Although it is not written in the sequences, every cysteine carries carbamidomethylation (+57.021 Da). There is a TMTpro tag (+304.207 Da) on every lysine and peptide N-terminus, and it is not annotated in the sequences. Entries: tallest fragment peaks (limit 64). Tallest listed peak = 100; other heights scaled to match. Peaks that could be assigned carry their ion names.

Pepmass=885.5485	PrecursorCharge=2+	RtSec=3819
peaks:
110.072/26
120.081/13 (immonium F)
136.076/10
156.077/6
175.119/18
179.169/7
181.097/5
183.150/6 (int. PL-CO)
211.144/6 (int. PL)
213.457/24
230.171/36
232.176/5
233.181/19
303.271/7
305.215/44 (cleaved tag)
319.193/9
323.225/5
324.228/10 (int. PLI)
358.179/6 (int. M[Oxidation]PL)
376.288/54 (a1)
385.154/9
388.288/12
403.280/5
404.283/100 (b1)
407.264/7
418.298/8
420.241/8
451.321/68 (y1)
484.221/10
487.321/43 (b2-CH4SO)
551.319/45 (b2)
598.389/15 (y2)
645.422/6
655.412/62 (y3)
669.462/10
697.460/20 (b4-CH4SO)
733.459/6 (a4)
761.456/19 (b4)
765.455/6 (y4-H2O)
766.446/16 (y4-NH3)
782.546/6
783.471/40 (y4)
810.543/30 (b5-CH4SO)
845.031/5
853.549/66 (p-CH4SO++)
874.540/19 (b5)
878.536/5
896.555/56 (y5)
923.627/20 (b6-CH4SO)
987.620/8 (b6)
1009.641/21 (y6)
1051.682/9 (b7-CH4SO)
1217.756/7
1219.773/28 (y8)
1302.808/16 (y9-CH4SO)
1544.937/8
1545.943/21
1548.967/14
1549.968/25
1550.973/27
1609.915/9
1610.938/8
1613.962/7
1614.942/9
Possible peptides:
1. VM[Oxidation]PLIIQGFK [very strong, 99%]
Modifications: oxidation on M2
Molecular formula: C71[13C]14H142N14[15N]4O19S
Monoisotopic mass: 1769.0770 Da
Error: +3.1 ppm
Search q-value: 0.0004
Protein match: Selenide, water dikinase 1 (SEPHS1, P49903)
Position in protein: 140-149
Protein's organism: Homo sapiens
Observed mass: 1769.082 Da

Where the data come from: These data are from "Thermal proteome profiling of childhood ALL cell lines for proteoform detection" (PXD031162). The sample material stems from Homo sapiens. The sample: material: cells; health: childhood B cell precursor acute lymphoblastic leukemia; extract: soluble protein after heat treatment; fraction: 55. Digestion was done with trypsin. Note that the data were acquired on Q Exactive HF with HCD fragmentation.